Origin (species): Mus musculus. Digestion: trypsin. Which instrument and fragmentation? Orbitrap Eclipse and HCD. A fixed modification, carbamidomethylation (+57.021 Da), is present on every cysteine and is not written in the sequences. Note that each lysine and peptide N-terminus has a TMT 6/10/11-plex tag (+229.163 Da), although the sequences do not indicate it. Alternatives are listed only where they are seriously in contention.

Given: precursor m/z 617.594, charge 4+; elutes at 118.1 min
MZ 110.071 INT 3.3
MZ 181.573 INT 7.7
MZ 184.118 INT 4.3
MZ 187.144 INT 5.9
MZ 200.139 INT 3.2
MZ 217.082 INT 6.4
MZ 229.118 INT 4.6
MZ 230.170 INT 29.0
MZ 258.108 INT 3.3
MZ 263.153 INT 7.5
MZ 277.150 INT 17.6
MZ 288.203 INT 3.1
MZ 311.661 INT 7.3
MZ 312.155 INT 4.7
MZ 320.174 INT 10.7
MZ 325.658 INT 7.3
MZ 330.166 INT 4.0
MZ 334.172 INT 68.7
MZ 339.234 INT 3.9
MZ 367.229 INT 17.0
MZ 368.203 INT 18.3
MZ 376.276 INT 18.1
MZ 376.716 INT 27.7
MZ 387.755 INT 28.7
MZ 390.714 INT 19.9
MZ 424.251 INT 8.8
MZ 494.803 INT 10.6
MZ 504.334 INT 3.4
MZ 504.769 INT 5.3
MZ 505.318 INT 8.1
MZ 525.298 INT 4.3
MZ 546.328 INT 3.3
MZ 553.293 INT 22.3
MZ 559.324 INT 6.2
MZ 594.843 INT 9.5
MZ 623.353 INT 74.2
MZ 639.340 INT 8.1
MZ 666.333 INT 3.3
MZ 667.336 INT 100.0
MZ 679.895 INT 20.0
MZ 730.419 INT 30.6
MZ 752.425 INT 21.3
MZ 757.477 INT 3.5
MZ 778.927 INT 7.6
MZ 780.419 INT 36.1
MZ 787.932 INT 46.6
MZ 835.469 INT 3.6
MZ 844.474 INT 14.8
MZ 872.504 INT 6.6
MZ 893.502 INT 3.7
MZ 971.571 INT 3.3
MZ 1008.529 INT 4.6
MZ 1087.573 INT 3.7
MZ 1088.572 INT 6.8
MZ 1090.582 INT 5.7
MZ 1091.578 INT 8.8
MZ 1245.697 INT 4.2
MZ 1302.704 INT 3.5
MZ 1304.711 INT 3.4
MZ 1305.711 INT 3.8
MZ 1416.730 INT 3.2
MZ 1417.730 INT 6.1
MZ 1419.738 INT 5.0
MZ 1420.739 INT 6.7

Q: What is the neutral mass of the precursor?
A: 2466.347 Da, which is the difference m/z − 1.00728 multiplied by 4.

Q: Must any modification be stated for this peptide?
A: Nope.

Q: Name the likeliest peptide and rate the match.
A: HGENIIDTLGAEVDRLEK (confidence 99%)

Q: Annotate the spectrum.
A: 376.276 (y1), 505.318 (y2), 387.755 (y4++), 494.803 (y6++), 559.324 (y7++), 594.843 (y8++), 1245.697 (y9), 623.353 (y9++), 679.895 (y10++), 730.419 (y11++), 787.932 (y12++), 844.474 (y13++), 367.229 (b1), 184.118 (b1++), 424.251 (b2), 553.293 (b3), 277.150 (b3++), 667.336 (b4), 334.172 (b4++), 780.419 (b5), 390.714 (b5++), 893.502 (b6), 1008.529 (b7), 504.769 (b7++), 757.477 (y4-NH3), 872.504 (y5-NH3), 971.571 (y6-NH3), 778.927 (y12-H2O++), 835.469 (y13-H2O++), 325.658 (b4-NH3++), 1091.578 (b8-H2O), 339.234 (a1), 525.298 (a3), 639.340 (a4), 752.425 (a5), 217.082 (int(DT)), 229.118 (int(ID)), 258.108 (int(GAE)), 312.155 (int(IDT-H2O)), 330.166 (int(IDT)), 110.071 (immonium H), 230.170 (intact tag)

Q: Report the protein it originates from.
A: Proton-coupled zinc antiporter SLC30A9, mitochondrial (Slc30a9, Q5IRJ6), residues 533 to 550.

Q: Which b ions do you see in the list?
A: b1, b2, b3, b4, b5, b6 and b7.

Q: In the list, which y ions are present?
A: y1, y2, y4, y6, y7, y8, y9, y10, y11, y12 and y13.